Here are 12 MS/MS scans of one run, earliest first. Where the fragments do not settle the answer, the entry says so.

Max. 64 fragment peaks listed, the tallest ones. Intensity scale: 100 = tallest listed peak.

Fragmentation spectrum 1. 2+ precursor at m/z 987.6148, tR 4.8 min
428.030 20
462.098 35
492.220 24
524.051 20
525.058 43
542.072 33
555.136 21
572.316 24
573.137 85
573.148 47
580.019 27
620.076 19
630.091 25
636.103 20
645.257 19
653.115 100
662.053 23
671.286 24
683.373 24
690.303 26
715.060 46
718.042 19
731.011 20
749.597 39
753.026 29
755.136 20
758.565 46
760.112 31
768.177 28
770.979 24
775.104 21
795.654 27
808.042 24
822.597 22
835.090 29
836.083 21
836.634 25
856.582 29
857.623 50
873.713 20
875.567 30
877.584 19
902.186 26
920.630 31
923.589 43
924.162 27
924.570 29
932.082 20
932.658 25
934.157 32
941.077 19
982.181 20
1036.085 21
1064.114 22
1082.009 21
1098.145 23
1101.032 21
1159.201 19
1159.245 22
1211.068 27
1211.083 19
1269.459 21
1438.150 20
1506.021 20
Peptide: LVVLIGSLGARLHELKQK - possible
Observed mass: 1973.215 Da
Fragment matches:
923.589,b10

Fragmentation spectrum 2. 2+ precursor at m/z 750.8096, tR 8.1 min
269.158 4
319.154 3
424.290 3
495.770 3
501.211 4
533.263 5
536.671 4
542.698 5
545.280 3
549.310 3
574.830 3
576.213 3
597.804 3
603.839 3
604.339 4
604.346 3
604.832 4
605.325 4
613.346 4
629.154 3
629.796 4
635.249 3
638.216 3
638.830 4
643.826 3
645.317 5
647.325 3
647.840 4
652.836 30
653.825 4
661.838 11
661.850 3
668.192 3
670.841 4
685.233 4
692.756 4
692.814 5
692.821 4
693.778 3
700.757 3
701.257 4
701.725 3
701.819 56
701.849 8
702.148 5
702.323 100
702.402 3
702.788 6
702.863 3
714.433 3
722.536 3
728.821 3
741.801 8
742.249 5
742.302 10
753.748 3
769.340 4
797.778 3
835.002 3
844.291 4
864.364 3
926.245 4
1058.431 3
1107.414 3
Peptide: none found
Observed mass: 1499.605 Da

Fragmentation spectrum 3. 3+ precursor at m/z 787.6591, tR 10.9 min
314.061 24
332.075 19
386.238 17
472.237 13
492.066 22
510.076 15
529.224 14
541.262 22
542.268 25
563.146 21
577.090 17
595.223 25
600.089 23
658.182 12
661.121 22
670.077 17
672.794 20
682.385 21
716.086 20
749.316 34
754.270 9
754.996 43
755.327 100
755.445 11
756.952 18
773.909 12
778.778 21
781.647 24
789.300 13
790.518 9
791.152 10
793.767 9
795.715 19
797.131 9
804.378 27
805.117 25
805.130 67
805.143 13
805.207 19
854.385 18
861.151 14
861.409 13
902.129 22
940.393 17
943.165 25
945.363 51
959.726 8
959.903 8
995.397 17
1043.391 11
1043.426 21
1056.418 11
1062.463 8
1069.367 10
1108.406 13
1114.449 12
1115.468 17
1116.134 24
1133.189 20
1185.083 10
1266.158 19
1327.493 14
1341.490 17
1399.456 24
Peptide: not identified
Observed mass: 2359.955 Da

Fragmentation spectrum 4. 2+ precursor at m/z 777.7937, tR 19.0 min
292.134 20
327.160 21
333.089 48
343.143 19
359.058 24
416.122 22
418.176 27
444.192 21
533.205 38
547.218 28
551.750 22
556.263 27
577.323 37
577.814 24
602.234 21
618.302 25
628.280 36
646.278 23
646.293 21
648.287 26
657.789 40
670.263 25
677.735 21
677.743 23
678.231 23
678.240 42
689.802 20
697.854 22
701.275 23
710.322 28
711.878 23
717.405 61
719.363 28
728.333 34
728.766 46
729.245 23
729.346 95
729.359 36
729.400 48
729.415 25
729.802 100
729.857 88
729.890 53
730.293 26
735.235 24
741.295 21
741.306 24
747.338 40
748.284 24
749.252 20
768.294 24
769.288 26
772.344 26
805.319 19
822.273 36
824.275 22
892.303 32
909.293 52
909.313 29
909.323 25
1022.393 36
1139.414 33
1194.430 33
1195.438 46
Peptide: unassigned
Observed mass: 1553.573 Da

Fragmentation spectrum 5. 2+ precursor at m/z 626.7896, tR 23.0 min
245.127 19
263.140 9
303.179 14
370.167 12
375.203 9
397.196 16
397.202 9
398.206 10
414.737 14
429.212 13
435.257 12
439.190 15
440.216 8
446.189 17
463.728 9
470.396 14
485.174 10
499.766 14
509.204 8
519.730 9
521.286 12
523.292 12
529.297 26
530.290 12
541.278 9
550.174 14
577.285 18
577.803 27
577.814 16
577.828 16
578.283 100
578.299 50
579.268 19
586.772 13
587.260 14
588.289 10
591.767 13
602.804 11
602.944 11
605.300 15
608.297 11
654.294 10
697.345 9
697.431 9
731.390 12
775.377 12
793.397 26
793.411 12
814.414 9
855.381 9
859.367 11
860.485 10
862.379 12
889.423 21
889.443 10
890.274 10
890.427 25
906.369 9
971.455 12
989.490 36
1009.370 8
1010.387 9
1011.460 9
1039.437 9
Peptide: unknown
Observed mass: 1251.565 Da

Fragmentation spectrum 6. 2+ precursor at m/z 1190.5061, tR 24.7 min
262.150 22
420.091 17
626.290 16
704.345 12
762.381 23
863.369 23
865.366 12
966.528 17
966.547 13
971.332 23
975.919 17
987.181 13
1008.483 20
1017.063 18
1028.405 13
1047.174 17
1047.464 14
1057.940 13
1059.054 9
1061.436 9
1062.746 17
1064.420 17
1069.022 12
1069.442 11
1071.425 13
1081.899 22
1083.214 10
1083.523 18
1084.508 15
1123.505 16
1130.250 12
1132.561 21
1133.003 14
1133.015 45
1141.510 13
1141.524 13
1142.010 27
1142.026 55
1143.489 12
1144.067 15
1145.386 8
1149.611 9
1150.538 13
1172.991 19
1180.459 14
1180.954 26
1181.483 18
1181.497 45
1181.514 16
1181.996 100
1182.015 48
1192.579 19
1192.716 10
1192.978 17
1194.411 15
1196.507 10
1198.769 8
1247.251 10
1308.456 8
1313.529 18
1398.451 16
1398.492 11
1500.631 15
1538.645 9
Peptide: EHYPVSS(+79.97)PSS(+79.97)PSPPAQPGGVSR - unlikely; alternatively EHYPVS(+79.97)SPSS(+79.97)PSPPAQPGGVSR - unlikely; alternatively EHYPVS(+79.97)S(+79.97)PSSPSPPAQPGGVSR - unlikely; alternatively EHYPVSSPS(+79.97)S(+79.97)PSPPAQPGGVSR - unlikely
The fragments leave the site open.
Observed mass: 2378.998 Da
Fragment matches for the first candidate:
1181.996,prec-NH3(2+)
1181.497,prec-H2O(2+)
1142.010,prec-H3PO4(2+) isotope
262.150,y2
1132.561,y12-NH3
975.919,y19(2+)
1064.420,b9
626.290,b5
1141.510,prec-H3PO4(2+)
1149.611,y12

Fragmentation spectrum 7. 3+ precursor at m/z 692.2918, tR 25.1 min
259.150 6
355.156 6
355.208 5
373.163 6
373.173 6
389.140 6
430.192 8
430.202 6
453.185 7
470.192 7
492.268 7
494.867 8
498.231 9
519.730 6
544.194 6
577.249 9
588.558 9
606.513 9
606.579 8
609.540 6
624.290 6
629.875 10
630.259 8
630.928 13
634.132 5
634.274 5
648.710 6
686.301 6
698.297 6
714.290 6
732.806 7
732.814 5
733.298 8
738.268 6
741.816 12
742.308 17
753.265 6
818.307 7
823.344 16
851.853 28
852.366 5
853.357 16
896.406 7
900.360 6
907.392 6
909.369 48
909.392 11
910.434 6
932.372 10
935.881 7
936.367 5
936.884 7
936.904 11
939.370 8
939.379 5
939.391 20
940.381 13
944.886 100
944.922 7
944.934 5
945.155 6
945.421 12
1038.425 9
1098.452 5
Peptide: none found
Observed mass: 2073.854 Da

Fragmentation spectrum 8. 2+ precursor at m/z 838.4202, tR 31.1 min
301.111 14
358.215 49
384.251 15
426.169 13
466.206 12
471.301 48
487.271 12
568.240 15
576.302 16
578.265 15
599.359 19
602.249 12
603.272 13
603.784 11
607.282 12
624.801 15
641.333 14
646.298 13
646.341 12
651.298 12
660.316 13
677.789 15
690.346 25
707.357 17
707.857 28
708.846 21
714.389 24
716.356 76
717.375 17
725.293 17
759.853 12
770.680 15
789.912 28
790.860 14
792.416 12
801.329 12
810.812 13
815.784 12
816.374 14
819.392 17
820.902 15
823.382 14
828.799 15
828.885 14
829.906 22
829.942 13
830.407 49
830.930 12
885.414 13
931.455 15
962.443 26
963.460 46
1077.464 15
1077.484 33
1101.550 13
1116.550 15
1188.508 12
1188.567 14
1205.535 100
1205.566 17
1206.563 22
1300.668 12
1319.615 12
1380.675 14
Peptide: unassigned
Observed mass: 1674.826 Da

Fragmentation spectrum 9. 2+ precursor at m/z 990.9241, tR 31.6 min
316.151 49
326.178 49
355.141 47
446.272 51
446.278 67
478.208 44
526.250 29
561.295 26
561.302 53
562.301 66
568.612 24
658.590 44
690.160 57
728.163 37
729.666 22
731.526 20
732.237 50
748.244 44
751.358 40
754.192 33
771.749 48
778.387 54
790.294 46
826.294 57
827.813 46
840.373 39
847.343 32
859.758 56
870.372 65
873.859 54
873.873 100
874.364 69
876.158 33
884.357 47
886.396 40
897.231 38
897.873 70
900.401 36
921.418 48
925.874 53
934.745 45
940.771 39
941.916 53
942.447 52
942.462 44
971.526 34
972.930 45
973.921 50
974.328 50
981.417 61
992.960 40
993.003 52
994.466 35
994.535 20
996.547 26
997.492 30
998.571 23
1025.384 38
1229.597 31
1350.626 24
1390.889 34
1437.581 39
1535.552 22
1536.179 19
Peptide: FS(+79.97)PDGELYASGSEDGTLR - possible; alternatively FSPDGELY(+79.97)ASGSEDGTLR - unlikely
The fragments leave the site open.
Observed mass: 1979.834 Da
Fragment matches for the first candidate:
826.294,b7
561.302,y5
941.916,prec-H3PO4(2+)
446.272,y4
921.418,y9
1437.581,b14-H3PO4
1535.552,b14

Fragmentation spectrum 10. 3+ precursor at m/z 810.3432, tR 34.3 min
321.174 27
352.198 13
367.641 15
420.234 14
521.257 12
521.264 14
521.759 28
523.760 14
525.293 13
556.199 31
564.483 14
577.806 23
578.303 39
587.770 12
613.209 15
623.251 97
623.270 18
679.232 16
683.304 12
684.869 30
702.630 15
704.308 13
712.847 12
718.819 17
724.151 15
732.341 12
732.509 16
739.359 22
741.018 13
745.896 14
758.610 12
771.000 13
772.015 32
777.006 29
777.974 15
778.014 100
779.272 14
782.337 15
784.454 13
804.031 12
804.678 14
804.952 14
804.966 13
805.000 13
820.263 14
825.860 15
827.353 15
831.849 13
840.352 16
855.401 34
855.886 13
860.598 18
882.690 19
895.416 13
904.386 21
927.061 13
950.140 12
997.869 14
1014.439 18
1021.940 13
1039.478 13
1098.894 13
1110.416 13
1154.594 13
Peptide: unassigned
Observed mass: 2428.008 Da

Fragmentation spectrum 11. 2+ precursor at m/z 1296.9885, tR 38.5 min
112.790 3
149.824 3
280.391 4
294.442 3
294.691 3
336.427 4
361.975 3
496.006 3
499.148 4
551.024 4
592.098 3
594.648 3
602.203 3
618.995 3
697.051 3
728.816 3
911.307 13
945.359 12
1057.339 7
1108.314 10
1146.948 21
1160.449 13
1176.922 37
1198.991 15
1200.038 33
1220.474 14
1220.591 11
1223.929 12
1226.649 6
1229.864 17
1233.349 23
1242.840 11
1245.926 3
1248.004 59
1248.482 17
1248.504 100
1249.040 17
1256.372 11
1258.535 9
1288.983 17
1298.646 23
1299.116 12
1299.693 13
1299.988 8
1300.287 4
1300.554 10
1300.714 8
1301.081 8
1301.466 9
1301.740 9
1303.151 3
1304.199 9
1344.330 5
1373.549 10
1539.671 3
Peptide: AEGEWEDQEALDY(+79.97)FSDKES(+79.97)GK - possible; alternatively AEGEWEDQEALDY(+79.97)FS(+79.97)DKESGK - unlikely
The fragments leave the site open.
Observed mass: 2591.962 Da
Fragment matches for the first candidate:
1248.504,prec-H3PO4(2+) isotope
1248.004,prec-H3PO4(2+)
945.359,b8
1223.929,b20(2+)
1373.549,b12
1258.535,b11

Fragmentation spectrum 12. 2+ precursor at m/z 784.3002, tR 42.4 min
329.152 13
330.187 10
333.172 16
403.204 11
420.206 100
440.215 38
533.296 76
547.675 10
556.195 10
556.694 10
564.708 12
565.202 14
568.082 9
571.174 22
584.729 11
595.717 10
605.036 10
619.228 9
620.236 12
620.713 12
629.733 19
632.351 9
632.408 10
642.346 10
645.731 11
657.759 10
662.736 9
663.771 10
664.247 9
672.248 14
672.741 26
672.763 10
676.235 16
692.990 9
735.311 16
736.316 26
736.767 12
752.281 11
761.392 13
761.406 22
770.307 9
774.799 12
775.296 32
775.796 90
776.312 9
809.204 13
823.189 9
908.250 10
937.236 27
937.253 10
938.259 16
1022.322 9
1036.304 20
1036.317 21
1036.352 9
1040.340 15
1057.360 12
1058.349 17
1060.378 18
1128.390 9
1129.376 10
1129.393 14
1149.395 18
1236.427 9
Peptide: no peptide assigned
Observed mass: 1566.586 Da

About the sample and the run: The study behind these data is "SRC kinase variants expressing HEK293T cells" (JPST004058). organism=Homo sapiens. Recorded for this sample: strain: HEK293T; material: cell lysate; extract: TiO2 phosphopeptide enrichment. Proteins were digested with trypsin.